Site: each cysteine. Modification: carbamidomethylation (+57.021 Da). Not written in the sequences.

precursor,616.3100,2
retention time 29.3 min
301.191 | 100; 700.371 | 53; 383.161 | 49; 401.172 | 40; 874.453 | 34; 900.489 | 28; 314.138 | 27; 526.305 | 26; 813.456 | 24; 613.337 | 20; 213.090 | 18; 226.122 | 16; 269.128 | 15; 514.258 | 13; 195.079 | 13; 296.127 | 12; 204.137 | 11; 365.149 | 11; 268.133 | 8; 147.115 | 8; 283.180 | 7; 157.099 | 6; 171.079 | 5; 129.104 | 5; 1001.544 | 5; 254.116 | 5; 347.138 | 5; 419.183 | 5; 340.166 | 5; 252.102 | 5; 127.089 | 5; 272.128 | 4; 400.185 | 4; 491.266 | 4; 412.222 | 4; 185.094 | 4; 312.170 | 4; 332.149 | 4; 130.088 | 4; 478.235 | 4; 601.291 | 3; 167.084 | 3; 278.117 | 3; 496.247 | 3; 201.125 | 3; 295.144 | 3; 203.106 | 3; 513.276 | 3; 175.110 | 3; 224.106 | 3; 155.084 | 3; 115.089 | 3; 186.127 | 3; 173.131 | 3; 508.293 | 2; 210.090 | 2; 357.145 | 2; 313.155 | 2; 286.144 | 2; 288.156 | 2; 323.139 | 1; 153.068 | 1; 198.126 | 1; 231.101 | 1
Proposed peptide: (ac)-STTSISSPQPGK (90%)
Modified residues: acetylation on the N-terminus | Calculated monoisotopic mass: 1230.6092 Da | Precursor mass error: -3.0 ppm | Backbone bonds with an ion: 9 of 11 | Source protein: Drebrin-like protein (DBNL, Q9UJU6) | Position in protein: 269-280 | Residues the ladder does not order: S1-T2, P8-Q9
Labelled peaks: 127.089 = internal PG-CO | 129.104 = y1-H2O | 130.088 = y1-NH3 | 147.115 = y1 | 155.084 = internal PG | 157.099 = internal SP-CO | 167.084 = internal SP-H2O | 173.131 = internal SI-CO | 185.094 = internal SP | 186.127 = y2-H2O | 198.126 = internal PQ-CO | 201.125 = internal SI | 203.106 = a2 | 204.137 = y2 | 213.090 = b2-H2O | 226.122 = internal PQ | 231.101 = b2 | 254.116 = internal SSP-H2O | 272.128 = internal SSP | 283.180 = y3-H2O | 288.156 = internal SIS | 295.144 = internal SPQ-H2O | 301.191 = y3 | 313.155 = internal SPQ | 314.138 = b3-H2O | 332.149 = b3 | 400.185 = internal SSPQ | 401.172 = b4-H2O | 412.222 = y4-NH3 | 419.183 = b4 | 514.258 = b5-H2O | 526.305 = y5 | 601.291 = b6-H2O | 613.337 = y6 | 700.371 = y7 | 813.456 = y8 | 900.489 = y9 | 1001.544 = y10

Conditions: Sample source (organism): Homo sapiens. Fragmented by HCD.